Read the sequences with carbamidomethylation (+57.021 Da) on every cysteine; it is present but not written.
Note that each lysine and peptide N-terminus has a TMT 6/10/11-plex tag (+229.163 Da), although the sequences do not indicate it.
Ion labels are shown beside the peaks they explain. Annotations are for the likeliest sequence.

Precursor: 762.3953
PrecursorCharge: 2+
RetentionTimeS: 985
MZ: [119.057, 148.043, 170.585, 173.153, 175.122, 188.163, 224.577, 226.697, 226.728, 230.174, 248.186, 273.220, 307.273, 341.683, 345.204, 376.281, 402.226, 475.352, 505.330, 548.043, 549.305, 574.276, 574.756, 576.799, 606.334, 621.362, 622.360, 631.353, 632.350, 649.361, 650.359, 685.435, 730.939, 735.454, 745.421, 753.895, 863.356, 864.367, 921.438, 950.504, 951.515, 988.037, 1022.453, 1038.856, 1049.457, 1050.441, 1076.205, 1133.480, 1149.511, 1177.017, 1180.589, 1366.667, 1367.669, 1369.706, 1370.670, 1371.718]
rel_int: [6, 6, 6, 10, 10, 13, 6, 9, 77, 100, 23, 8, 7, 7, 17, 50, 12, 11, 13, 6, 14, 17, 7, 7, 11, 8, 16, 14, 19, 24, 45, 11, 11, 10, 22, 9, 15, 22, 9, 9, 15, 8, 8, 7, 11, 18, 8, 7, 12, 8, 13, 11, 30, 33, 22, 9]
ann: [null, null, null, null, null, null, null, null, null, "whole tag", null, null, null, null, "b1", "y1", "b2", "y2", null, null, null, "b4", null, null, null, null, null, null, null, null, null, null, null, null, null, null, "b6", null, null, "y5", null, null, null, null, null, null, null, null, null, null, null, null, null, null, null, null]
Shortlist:
1. DGGDCEWVK	0.99
Modifications: only the fixed ones
Calculated monoisotopic mass: 1522.7492 Da
Precursor mass error: +17.6 ppm
Bond coverage: 6 of 8
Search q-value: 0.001
Measured neutral mass: 1522.776 Da

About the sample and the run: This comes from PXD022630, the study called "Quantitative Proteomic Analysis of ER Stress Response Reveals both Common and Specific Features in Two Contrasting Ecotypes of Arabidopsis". The specimen is from Arabidopsis thaliana. Experimental condition: material: whole seedlings. The protease here was trypsin. Fragmentation: HCD; instrument: Q Exactive.